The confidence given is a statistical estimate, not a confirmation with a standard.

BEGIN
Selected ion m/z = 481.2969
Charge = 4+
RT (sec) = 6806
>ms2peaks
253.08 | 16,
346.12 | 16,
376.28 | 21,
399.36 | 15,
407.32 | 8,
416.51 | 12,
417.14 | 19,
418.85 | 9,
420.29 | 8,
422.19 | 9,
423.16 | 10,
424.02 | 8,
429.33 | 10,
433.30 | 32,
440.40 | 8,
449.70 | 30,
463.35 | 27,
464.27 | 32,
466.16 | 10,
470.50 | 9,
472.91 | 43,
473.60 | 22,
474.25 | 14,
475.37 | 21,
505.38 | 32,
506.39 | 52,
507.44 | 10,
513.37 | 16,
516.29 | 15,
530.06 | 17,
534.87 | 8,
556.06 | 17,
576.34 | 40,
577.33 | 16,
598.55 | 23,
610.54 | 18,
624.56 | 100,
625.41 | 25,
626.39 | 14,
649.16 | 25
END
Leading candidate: [TMT6plex]-ALVITHFVHVAEK[TMT6plex]
Confidence in the match: firm, 99%
PTMs: a TMT 6/10/11-plex tag on the N-terminus and a TMT 6/10/11-plex tag on K13; Formula: C85[13C]8H150N20[15N]2O21; Monoisotopic mass: 1921.1555 Da; Cleavages seen: 9 of 12; Organism: Homo sapiens; Neutral mass: 1921.158 Da
Peak annotations:
- 624.56: b(9) 2+
- 506.39: b(7) 2+
- 576.34: y(3)
- 505.38: y(2)
- 649.16: y(9) 2+
- 376.28: y(1)
- 530.06: y(7) 2+
- 556.06: b(8) 2+
- 577.33: y(3) isotope
- 513.37: b(3)

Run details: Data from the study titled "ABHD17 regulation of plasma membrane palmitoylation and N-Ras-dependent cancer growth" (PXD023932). This one is from Homo sapiens. The sample: strain: OCI-AML3; material: cells. The proteins had been digested by trypsin. The fragments were produced by CID. The fragment scans are low resolution (about ±0.5 m/z).